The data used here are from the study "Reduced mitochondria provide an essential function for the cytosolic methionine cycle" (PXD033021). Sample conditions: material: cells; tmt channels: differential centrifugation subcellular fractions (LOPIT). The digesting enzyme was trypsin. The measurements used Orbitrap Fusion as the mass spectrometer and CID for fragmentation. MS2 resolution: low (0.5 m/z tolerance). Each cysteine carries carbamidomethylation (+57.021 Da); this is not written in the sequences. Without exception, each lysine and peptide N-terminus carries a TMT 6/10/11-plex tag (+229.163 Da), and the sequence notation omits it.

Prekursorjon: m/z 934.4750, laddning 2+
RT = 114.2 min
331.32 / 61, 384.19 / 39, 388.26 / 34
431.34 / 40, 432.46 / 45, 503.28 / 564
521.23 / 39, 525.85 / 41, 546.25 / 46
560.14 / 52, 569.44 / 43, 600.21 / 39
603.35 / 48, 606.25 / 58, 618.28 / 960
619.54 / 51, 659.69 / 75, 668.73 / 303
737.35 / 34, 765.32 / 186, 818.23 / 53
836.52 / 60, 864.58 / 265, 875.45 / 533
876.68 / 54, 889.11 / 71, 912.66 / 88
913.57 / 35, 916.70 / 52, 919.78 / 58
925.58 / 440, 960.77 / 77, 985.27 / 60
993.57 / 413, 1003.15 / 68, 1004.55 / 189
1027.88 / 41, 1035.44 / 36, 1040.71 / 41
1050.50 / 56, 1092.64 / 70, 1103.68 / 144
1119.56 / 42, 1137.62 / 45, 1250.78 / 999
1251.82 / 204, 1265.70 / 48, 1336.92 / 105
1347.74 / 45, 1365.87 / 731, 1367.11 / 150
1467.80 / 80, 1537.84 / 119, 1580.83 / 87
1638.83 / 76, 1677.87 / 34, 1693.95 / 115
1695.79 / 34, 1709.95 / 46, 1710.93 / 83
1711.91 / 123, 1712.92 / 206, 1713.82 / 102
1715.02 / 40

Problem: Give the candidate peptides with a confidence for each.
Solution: TGDDFVEGSQAMLLR
Probability: 0.99
Runners-up: none found

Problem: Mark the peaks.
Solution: 331.32 (b1), 388.26 (b2), 503.28 (b3), 600.21 (b4-H2O), 603.35 (y5), 618.28 (b4), 737.35 (a5), 765.32 (b5), 836.52 (a6), 864.58 (b6), 875.45 (y8), 925.58 (precursor-H2O^2+), 993.57 (b7), 1004.55 (y9), 1050.50 (b8), 1103.68 (y10), 1119.56 (b9-H2O), 1137.62 (b9), 1250.78 (y11), 1251.82 (y11 isotope), 1265.70 (b10), 1336.92 (b11), 1347.74 (y12-H2O), 1365.87 (y12), 1467.80 (b12), 1537.84 (y14), 1580.83 (b13), 1693.95 (b14)

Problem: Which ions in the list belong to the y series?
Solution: y5, y8, y9, y10, y11, y12 and y14.